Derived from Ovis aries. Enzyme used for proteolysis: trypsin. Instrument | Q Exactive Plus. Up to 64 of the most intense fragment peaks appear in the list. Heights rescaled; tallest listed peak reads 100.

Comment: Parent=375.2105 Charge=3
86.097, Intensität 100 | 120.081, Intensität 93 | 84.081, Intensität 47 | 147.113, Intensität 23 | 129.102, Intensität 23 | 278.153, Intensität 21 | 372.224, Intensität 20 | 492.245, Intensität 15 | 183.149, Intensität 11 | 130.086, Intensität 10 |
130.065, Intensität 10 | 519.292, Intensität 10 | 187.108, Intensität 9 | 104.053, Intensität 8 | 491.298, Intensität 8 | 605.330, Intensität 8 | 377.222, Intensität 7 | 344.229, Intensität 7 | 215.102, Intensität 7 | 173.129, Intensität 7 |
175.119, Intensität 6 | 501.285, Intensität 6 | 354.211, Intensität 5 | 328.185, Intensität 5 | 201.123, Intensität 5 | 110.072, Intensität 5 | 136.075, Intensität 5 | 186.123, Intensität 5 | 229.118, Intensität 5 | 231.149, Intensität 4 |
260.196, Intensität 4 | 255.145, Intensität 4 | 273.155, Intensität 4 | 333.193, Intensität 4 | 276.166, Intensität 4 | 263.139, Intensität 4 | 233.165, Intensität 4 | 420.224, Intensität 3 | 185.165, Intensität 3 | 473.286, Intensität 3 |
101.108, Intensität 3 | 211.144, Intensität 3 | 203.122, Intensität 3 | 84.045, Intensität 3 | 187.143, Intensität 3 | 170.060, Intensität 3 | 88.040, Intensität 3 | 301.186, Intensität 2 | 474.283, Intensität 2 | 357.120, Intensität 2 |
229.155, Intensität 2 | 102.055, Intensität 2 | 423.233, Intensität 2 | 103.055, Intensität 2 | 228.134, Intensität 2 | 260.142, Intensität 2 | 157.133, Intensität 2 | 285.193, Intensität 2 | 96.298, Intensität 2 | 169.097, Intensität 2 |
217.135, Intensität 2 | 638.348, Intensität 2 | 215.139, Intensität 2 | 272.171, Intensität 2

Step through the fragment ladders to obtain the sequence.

At charge 3+, a precursor m/z of 375.2105 gives a neutral mass of 1122.610 Da.

Reading from the C-terminal end, the y series starts at water plus a proton (19.018):
y1 147.113: +128.095 = K
y2 278.153: +131.040 = M
y3 377.222: +99.069 = V
y4 492.245: +115.023 = D
y5 605.330: +113.085 = L/I
What is left from the last y ion to MH+: 518.29 = an unresolved gap

b ions read from the N-terminal end; the starting point is a proton (1.007):
b2 186.123: +185.116 = maybe G + K; order not shown
b3 273.155: +87.032 = S
b4 372.224: +99.069 = V
b5 519.292: +147.068 = F

These singly charged ions give only part of the sequence: (185.116 Da)SVFLDVMK. Read L as L or I.

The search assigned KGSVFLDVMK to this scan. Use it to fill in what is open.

185.116 = KG (calculated 185.116)
Whole peptide: calculated 1122.611 Da, measured 1122.610.

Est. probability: 99%
Fragment matches:
imm K-NH3 84.081
imm L/I 86.097
imm D 88.040
a1+ 101.108
imm M 104.053
imm F 120.081
y1-H2O+ 129.102
y1-NH3+ 130.086
y1+ 147.113
b2-NH3+ 169.097
b2+ 186.123
internal SV 187.108
internal LD-CO 201.123
internal DV 215.102
internal LD 229.118
b3-H2O+ 255.145
y2-H2O+ 260.142
b3+ 273.155
y2+ 278.153
internal LDV 328.185
a4+ 344.229
b4-H2O+ 354.211
b4+ 372.224
y3+ 377.222
a5+ 491.298
y4+ 492.245
b5-H2O+ 501.285
b5+ 519.292
y5+ 605.330